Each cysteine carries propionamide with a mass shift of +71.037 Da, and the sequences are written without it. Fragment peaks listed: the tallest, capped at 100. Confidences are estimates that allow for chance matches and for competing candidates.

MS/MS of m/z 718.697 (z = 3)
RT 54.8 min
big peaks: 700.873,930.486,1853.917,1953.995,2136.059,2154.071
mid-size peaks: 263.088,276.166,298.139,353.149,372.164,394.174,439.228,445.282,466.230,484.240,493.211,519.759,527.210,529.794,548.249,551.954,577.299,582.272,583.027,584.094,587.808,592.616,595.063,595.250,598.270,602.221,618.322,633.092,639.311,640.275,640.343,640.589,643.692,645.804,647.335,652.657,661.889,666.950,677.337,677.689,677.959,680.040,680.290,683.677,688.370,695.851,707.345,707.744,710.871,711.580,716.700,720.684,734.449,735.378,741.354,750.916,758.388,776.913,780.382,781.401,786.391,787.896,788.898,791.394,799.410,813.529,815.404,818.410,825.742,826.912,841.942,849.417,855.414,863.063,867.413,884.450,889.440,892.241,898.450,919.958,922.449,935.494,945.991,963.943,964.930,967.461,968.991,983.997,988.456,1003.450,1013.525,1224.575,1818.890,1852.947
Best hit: EATSIHDLNDKLENELANK, 0.99
PTMs: none | Species: Homo sapiens | Neutral mass: 2153.069 Da | Order not fixed by the main ion series: E1-A2, S4-I5, N9-D10, L12-E13, N14-E15, L16-K19
Interpreted peaks:
  439.228 internal-TSIH
  445.282 y4
  484.240 b5-H2O
  529.794 y9 2+
  618.322 y16 3+
  639.311 b6
  688.370 y6
  700.873 y12 2+
  758.388 y13 2+
  799.410 y7-H2O
  818.410 y14-NH3 2+
  826.912 y14 2+
  849.417 b8-H2O
  855.414 b15 2+
  867.413 b8
  930.486 y8
  968.991 y17-NH3 2+
  1224.575 b11
  1852.947 y16
  1953.995 y17
  2154.071 precursor

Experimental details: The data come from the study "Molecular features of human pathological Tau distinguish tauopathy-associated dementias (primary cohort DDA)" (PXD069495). The sample material stems from Homo sapiens. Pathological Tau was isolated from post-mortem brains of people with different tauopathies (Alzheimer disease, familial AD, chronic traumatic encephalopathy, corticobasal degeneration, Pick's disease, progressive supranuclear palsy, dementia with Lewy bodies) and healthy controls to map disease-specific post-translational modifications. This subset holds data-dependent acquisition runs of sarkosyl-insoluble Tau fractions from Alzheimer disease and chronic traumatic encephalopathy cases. Experimental condition: material: cerebral cortex; clinical group: Alzheimer disease; extract: sarkosyl-insoluble fraction. Digest: trypsin. The data come from timsTOF Pro.